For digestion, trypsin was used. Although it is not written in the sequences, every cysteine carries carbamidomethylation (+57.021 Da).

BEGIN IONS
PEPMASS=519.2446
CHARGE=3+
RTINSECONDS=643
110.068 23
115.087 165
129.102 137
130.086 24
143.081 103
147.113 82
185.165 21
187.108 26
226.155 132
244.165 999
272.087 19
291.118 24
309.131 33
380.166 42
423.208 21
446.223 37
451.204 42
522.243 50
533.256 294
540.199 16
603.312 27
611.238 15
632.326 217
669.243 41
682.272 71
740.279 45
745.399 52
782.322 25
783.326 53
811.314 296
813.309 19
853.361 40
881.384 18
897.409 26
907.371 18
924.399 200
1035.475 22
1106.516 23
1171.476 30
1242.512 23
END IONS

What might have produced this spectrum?
  AAGNHACELVSSDPK	0.99

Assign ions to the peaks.
244.165 is y2, 811.314 is b8, 533.256 is y5, 632.326 is y6, 924.399 is b9, 115.087 is a2, 129.102 is y1-H2O, 226.155 is y2-H2O, 143.081 is b2, 147.113 is y1, 682.272 is b7, 522.243 is b6, 380.166 is internal AGNH, 451.204 is b5, 446.223 is y4, 309.131 is internal GNH, 187.108 is internal VS, 130.086 is y1-NH3, 423.208 is a5, 907.371 is b9-NH3